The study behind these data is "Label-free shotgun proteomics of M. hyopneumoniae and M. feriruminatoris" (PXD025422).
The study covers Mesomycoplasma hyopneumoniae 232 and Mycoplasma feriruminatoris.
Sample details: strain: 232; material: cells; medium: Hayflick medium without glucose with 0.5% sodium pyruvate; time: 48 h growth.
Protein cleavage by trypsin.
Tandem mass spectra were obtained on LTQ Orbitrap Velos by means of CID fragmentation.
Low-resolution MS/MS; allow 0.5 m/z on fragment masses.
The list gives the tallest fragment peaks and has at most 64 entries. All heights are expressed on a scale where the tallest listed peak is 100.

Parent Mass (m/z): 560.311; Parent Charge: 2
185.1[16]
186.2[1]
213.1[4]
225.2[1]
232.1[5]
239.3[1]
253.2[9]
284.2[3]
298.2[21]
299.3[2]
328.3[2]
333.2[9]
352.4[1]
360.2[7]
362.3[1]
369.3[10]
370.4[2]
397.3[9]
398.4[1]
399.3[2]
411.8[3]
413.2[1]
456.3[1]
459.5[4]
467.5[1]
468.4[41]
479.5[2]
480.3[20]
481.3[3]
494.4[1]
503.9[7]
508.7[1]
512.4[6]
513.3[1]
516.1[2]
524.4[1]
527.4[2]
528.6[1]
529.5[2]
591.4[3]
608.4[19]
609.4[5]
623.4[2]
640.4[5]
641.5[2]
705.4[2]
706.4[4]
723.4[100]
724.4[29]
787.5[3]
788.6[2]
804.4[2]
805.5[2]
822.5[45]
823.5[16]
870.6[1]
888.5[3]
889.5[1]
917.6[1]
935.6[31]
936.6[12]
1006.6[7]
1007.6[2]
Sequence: IALVDQFTGR
Estimated confidence: confident
Mods: none
Molecular formula: C50H82N14O15
Theoretical neutral mass: 1118.6084 Da
Explained intensity: 87%
Cleavages seen: 8 of 9
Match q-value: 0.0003
Taxon: Mesomycoplasma hyopneumoniae
Measured neutral mass: 1118.607 Da
Residues whose order the peaks leave open: G9-R10
Peak identities: y2 (232.1) | y3 (333.2) | y4 (480.3) | y5 (608.4) | y6 (723.4) | y7 (822.5) | y7++ (411.8) | y8 (935.6) | y8++ (468.4) | y9 (1006.6) | y9++ (503.9) | b2 (185.1) | b3 (298.2) | b4 (397.3) | b5 (512.4) | b6 (640.4) | b7 (787.5) | b8 (888.5) | y5-NH3 (591.4) | y6-NH3 (706.4) | y7-NH3 (805.5) | a4 (369.3) | b4 isotope (398.4) | y4 isotope (481.3) | b5 isotope (513.3) | y5 isotope (609.4) | b6 isotope (641.5) | y6 isotope (724.4) | b7 isotope (788.6) | y7 isotope (823.5) | b8 isotope (889.5) | y8 isotope (936.6) | y9 isotope (1007.6)